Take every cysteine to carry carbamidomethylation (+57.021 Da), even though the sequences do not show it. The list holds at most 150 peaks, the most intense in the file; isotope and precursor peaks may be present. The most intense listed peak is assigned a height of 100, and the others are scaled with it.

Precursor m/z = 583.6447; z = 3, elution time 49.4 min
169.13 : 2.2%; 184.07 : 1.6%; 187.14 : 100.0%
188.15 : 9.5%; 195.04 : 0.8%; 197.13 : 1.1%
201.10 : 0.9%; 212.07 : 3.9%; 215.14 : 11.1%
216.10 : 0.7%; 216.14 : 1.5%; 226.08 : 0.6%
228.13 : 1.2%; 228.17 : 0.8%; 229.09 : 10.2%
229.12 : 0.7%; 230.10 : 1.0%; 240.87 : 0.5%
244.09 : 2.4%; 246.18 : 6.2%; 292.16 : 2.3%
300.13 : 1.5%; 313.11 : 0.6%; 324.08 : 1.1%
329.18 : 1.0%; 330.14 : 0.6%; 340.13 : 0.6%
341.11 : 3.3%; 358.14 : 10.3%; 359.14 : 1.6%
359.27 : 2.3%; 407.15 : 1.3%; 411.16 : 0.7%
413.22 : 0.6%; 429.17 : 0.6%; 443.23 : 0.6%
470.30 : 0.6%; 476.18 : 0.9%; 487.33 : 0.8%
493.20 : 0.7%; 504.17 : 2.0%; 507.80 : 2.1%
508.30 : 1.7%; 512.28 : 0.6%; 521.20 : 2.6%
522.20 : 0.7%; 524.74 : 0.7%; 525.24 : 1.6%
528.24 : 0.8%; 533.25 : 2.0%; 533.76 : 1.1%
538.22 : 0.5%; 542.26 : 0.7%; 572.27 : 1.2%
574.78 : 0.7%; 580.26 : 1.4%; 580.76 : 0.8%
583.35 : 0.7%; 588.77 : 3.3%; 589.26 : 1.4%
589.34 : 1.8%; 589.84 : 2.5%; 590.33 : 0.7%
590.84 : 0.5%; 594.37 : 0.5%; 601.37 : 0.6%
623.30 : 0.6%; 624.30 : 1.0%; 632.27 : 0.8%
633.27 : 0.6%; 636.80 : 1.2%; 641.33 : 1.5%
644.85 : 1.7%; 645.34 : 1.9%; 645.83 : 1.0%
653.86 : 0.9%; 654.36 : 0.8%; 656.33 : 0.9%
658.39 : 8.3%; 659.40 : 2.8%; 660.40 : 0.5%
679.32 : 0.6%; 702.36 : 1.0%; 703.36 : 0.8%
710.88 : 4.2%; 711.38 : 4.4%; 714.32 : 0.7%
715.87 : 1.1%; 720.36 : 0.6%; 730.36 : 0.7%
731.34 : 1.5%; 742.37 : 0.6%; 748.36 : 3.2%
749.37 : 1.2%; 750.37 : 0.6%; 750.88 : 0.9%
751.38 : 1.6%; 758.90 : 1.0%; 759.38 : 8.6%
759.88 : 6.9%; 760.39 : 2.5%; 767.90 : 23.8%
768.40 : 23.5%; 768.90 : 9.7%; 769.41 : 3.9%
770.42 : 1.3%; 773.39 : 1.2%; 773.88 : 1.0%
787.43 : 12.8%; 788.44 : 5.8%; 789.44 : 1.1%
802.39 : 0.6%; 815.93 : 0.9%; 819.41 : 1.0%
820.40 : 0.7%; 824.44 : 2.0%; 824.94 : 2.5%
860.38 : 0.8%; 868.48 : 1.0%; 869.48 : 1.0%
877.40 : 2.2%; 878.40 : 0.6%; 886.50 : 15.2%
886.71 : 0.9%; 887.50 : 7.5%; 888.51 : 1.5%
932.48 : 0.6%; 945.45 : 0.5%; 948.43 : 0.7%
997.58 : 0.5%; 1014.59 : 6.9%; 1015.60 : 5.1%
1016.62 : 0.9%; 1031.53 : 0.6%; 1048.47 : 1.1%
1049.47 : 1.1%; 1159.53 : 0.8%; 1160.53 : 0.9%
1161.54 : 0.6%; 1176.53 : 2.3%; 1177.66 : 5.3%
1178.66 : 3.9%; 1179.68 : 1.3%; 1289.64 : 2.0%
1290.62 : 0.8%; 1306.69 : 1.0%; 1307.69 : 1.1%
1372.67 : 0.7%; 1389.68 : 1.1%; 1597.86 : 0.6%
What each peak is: 246.18 is y2 +VK; 359.27 is y3 +L; 487.33 is y4 +Q; 601.37 is y5 +N; 658.39 is y6 +G; 787.43 is y7 +E; 886.50 is y8 +V; 1014.59 is y9 +K; 507.80 is y9++; 1177.66 is y10 +Y; 653.86 is y11++ +E; 710.88 is y12++ +N; 767.90 is y13++ +N; 824.44 is y14++ +I; 215.14 is b2 +TI; 329.18 is b3 +N; 443.23 is b4 +N; 572.27 is b5 +E; 574.78 is b10++; 228.17 is y2-H2O; 868.48 is y8-H2O; 869.48 is y8-NH3; 997.58 is y9-NH3; 644.85 is y11-H2O++; 645.34 is y11-NH3++; 702.36 is y12-NH3++; 758.90 is y13-H2O++; 759.38 is y13-NH3++; 815.93 is y14-NH3++; 197.13 is b2-H2O; 623.30 is b11-NH3++; 187.14 is a2; 201.10 is NN-CO internal; 216.10 is NE-CO internal; 226.08 is NE-H2O internal; 228.13 is IN internal; 229.09 is NN internal; 229.12 is VE internal; 244.09 is NE internal; 292.16 is YK internal; 300.13 is GNQ internal; 340.13 is NNE-H2O internal; 358.14 is NNE internal; 407.15 is NEY internal; 413.22 is GNQL internal; 429.17 is EGNQ internal; 521.20 is NNEY internal; 188.15 is a2 iso1; 216.14 is b2 iso1; 230.10 is NN internal iso1; 359.14 is NNE internal iso1; 508.30 is y9++ iso1; 522.20 is NNEY internal iso1; 659.40 is y6 iso1; 660.40 is y6 iso2; 711.38 is y12++ iso1; 759.88 is y13-NH3++ iso1; 760.39 is y13-NH3++ iso2; 768.40 is y13++ iso1; 768.90 is y13++ iso2; 788.44 is y7 iso1; 789.44 is y7 iso2; 824.94 is y14++ iso1; 887.50 is y8 iso1; 888.51 is y8 iso2; 1015.60 is y9 iso1; 1016.62 is y9 iso2; 1178.66 is y10 iso1; 1179.68 is y10 iso2
Best match: TINNEYKVEGNQLVK - 99%
Modifications: none
Monoisotopic mass: 1747.9105 Da
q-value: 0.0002
Protein match: SAHS8 (RvY_02430-1, A0A1D1UJQ1)
Species: Ramazzottius varieornatus
Precursor neutral mass: 1747.912 Da

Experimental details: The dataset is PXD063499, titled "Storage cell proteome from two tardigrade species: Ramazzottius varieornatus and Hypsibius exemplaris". Species in the dataset: Ramazzottius varieornatus and Hypsibius exemplaris. Conditions of this sample: material: storage cells; treatment: starved 48 h. Digested with trypsin. Instrument = Orbitrap Exploris 480; fragmentation = HCD.